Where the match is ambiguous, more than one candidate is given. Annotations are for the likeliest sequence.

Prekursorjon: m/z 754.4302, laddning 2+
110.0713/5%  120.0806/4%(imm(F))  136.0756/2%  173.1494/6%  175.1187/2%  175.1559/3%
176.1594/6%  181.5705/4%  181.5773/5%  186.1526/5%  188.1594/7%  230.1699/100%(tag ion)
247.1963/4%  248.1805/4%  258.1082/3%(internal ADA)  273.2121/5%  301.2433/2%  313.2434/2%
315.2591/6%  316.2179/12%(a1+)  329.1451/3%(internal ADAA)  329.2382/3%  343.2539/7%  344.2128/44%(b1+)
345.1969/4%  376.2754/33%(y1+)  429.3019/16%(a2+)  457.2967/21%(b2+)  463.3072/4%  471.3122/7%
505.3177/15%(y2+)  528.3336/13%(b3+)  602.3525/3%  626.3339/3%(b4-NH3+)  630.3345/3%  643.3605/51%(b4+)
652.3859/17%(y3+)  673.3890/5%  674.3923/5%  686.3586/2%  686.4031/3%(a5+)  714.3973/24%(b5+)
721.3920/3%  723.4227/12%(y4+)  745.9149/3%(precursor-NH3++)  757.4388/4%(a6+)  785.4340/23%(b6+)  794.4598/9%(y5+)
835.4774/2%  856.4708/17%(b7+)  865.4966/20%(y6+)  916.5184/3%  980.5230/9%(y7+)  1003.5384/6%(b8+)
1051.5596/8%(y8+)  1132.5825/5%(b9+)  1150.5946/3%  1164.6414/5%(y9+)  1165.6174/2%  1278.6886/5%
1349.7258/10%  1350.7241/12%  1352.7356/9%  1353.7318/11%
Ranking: {"[TMT6plex]-NLADAAAFEK[TMT6plex]": "99%"}
Elemental formula: C62[13C]8H112N14[15N]2O20 | Theoretical neutral mass: 1506.8448 Da | Mass error: +0.7 ppm | Intensity explained: 74% | Bond coverage: 9 of 9 | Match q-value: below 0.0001 | From protein: Adhesion G protein-coupled receptor L1 (Adgrl1, Q80TR1) | Species: Mus musculus | Observed mass: 1506.846 Da | Residues the ladder does not order: none

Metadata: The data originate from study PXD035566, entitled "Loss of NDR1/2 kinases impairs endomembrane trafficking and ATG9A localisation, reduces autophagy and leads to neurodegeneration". The origin of the sample is Mus musculus. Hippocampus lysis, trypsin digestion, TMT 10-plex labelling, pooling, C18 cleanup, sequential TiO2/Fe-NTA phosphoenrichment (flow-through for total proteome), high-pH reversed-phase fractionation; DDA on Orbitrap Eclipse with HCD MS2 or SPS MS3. Conditions of this sample: strain: C57BL/6J background; material: hippocampus; time: postnatal day 20; extract: total proteome (phospho-enrichment flow-through), high-pH reversed-phase fraction; tmt mix: 5 control and 5 Ndr1/2 double knockout hippocampi; fraction: high-pH fraction 4. The proteins were cleaved with trypsin. The peptide ions were fragmented by HCD; the mass spectrometer was Orbitrap Eclipse.